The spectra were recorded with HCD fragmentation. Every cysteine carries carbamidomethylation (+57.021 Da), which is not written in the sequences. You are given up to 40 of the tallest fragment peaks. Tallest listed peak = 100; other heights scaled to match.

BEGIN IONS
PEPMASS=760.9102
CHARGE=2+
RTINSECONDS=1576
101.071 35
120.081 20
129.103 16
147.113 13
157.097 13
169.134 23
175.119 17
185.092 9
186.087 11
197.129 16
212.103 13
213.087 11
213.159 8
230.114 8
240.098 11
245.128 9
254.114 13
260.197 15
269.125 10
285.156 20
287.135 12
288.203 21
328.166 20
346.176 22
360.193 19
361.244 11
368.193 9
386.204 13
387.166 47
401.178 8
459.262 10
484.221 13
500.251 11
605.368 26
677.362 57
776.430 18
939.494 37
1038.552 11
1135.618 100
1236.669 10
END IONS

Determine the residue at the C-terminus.
It is arginine (R).

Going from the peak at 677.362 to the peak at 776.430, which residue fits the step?
Observed 99.068, residue mass 99.068, matched to valine (V).

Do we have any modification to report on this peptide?
Modifications to report: none.

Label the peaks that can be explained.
[(1135.618, "y9"), (677.362, "y5"), (939.494, "y7"), (101.071, "imm. Q"), (169.134, "int. PV-28"), (288.203, "y2"), (285.156, "b3"), (360.193, "int. PVY"), (776.430, "y6"), (175.119, "y1"), (129.103, "a2"), (197.129, "int. PV"), (212.103, "int. QT-18"), (386.204, "b4"), (157.097, "b2"), (287.135, "int. GQT"), (186.087, "int. GQ"), (1236.669, "y10"), (459.262, "int. PVYV"), (269.125, "int. GQT-18"), (368.193, "b4-18"), (230.114, "int. QT")]

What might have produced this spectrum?
VGQTPVYVPYEIR
Est. probability: 99%

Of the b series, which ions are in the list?
b2, b3 and b4.